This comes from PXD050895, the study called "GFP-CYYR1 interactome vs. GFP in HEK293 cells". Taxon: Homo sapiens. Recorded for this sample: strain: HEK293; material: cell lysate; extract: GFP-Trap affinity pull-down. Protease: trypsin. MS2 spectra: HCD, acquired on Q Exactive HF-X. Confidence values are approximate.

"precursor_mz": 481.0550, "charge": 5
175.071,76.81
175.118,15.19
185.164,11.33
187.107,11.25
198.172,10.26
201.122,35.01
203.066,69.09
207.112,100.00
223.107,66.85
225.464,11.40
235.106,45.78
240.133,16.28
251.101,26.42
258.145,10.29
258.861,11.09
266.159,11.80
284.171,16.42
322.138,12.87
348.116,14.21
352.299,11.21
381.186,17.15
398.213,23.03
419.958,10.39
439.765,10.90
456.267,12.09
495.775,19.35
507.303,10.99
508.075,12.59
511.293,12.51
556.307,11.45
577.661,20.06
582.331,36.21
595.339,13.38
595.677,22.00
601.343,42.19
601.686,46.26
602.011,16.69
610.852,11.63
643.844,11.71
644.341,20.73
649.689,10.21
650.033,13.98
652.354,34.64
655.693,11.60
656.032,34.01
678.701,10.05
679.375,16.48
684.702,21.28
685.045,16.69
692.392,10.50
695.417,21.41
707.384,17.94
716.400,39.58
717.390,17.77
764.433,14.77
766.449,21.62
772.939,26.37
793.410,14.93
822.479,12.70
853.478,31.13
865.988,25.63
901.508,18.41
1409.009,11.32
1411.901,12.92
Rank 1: FSDSYASVIKALEHSALAINHK - near certain
Precursor error: -2.1 ppm | Intensity explained: 64% | Bond coverage: 17 of 21 | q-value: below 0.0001 | Protein's organism: Homo sapiens | Observed mass: 2400.239 Da | Order taken from the database: F1-S2, A11-E13, H21-K22
Peaks accounted for:
207.112	a2
175.071	internal-SD-CO
203.066	internal-SD
223.107	internal-SY-CO
235.106	b2
601.343	y17³⁺
716.400	y13²⁺
582.331	y5
652.354	y12²⁺
853.478	y8
251.101	internal-SY
772.939	y14²⁺
865.988	y16²⁺
398.213	y3
766.449	y7
695.417	y6
684.702	y19³⁺
577.661	y16³⁺
495.775	y9²⁺
901.508	y17²⁺
707.384	y13-H2O²⁺
381.186	y3-NH3
284.171	y2
764.433	y14-NH3²⁺
322.138	a3
822.479	y15²⁺
511.293	y4
266.159	y2-H2O
643.844	y12-NH3²⁺
655.693	y18³⁺
187.107	internal-SV